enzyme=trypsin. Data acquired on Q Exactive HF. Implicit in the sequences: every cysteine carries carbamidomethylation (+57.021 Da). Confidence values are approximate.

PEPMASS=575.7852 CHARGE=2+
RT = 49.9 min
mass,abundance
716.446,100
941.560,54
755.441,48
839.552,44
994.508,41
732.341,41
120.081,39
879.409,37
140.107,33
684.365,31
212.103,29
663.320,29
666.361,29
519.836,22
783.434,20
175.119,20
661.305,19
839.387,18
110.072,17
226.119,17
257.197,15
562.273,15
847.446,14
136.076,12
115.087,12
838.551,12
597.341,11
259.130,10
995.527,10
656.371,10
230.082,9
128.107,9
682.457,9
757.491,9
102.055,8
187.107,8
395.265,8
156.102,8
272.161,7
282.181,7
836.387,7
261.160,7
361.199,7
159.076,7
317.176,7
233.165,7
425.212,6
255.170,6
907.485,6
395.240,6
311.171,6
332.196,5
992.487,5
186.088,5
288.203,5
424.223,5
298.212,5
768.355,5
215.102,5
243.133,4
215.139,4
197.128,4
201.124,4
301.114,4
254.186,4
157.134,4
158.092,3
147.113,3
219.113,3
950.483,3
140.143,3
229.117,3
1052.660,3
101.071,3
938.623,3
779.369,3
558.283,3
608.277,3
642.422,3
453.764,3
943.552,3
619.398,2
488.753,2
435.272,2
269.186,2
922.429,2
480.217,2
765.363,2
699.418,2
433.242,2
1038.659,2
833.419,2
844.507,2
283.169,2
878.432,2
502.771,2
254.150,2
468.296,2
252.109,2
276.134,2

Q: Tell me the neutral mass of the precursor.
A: From (m/z − 1.00728) × 2 we get 1149.556 Da.

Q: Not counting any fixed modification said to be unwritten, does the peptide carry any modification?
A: No reportable modification.

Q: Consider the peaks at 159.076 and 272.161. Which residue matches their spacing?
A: The spacing of 113.085 matches leucine or isoleucine (L/I), whose residue mass is 113.084.

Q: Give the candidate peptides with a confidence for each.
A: {"SALFAGNEWR": 0.99}

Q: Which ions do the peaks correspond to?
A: imm E at 102.055, imm F at 120.081, y1-NH3+ at 158.092, b2+ at 159.076, y1+ at 175.119, b3-H2O+ at 254.150, b3+ at 272.161, y2+ at 361.199, y5+ at 661.305, y6+ at 732.341, y7+ at 879.409, y8+ at 992.487

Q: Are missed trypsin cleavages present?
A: Zero.

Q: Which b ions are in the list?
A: b2 and b3.

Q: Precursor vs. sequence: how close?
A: Calculated m/z: 575.7856; error: -0.7 ppm.